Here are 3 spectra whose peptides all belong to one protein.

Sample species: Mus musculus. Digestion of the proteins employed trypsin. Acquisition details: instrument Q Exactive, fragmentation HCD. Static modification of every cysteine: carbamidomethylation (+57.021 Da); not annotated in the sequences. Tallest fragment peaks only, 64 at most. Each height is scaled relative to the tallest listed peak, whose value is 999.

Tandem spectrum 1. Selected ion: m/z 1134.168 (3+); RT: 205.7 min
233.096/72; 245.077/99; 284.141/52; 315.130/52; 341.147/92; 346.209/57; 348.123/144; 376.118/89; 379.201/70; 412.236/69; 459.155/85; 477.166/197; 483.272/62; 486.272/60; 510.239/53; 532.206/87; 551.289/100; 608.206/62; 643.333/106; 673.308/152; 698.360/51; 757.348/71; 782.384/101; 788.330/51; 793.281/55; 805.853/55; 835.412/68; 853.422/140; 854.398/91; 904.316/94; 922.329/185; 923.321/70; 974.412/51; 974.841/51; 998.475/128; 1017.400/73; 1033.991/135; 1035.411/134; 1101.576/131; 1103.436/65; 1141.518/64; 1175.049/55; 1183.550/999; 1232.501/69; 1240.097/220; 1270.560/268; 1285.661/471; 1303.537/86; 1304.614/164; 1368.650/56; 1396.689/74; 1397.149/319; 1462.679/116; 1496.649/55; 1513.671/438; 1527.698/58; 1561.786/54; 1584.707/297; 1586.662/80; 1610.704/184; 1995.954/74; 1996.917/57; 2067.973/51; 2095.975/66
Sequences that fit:
  TMDEMGQEIPSDAPWKAPLAEEWDYMTMK (prob. 99%)
Labelled peaks: y3+ 379.20; y4+ 510.24; y5+ 673.31; y6+ 788.33; y7+ 974.41; y9+ 1232.50; y10+ 1303.54; y12+ 1513.67; y12++ 757.35; y13+ 1584.71; y16+ 1995.95; y16++ 998.48; y17++ 1033.99; y20++ 1183.55; y21++ 1240.10; y22++ 1304.61; y23++ 1368.65; y24++ 1397.15; y25++ 1462.68; b2+ 233.10; b3+ 348.12; b4+ 477.17; b5+ 608.21; b7+ 793.28; b8+ 922.33; b9+ 1035.41; y12-NH3+ 1496.65; y20-NH3++ 1175.05; b4-H2O+ 459.16; b8-H2O+ 904.32; b9-H2O+ 1017.40; int(DE) 245.08; int(PW) 284.14; int(GQE) 315.13; int(MDE) 376.12; int(PWK) 412.24; int(APWK) 483.27

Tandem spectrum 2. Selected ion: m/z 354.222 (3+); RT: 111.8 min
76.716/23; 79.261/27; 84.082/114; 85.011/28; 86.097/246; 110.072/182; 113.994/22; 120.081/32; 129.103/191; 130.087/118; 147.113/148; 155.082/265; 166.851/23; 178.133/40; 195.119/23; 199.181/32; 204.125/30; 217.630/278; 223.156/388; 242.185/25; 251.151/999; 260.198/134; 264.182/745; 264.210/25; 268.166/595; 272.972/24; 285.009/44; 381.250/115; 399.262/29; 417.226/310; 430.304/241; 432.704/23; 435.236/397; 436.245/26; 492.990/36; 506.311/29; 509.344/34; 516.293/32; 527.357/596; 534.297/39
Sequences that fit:
  HLPSVPGLLK (prob. 99%)
Labelled peaks: y1+ 147.11; y2+ 260.20; y4+ 430.30; y5+ 527.36; y5++ 264.18; b2+ 251.15; b4+ 435.24; y1-H2O+ 129.10; y1-NH3+ 130.09; y2-H2O+ 242.19; b4-H2O+ 417.23; b5-H2O+ 516.29; a2+ 223.16; int(PG) 155.08; int(PGL) 268.17; int(PGLL) 381.25; immonium K-NH3 84.08; immonium L/I 86.10; immonium H 110.07

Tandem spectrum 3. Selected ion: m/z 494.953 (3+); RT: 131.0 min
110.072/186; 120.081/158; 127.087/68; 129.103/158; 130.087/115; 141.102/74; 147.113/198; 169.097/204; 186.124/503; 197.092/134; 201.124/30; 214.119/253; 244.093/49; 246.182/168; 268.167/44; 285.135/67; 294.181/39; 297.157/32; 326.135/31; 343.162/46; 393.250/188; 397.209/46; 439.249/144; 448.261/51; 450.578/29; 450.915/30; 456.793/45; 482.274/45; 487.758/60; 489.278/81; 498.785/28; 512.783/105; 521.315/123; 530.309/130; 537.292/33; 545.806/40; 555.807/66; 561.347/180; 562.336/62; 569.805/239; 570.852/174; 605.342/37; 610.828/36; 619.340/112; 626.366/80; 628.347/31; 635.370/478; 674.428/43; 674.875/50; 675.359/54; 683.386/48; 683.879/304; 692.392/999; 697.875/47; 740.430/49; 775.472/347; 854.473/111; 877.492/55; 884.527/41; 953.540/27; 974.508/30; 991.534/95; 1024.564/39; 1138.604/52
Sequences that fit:
  VNEVERLIHFVK (prob. 99%)
Labelled peaks: y1+ 147.11; y2+ 246.18; y3+ 393.25; y4+ 530.31; y7++ 456.79; y8++ 521.32; y9++ 570.85; y10++ 635.37; y11++ 692.39; b2+ 214.12; b3+ 343.16; b8+ 953.54; b9++ 545.81; b10++ 619.34; y1-H2O+ 129.10; y1-NH3+ 130.09; y5-NH3+ 626.37; y9-NH3++ 562.34; y11-H2O++ 683.39; y11-NH3++ 683.88; b2-NH3+ 197.09; b3-NH3+ 326.14; b9-NH3++ 537.29; b10-NH3++ 610.83; a2+ 186.12; prec-NH3+++ 489.28; int(NE) 244.09; int(HF) 285.14; immonium H 110.07; immonium F 120.08

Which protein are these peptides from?
Amine oxidase [flavin-containing] B (Maob, Q8BW75).

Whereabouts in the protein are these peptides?
VNEVERLIHFVK (82-93), TMDEMGQEIPSDAPWKAPLAEEWDYMTMK (121-149), HLPSVPGLLK (485-494).

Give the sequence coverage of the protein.
51 of 520 residues; coverage 10%.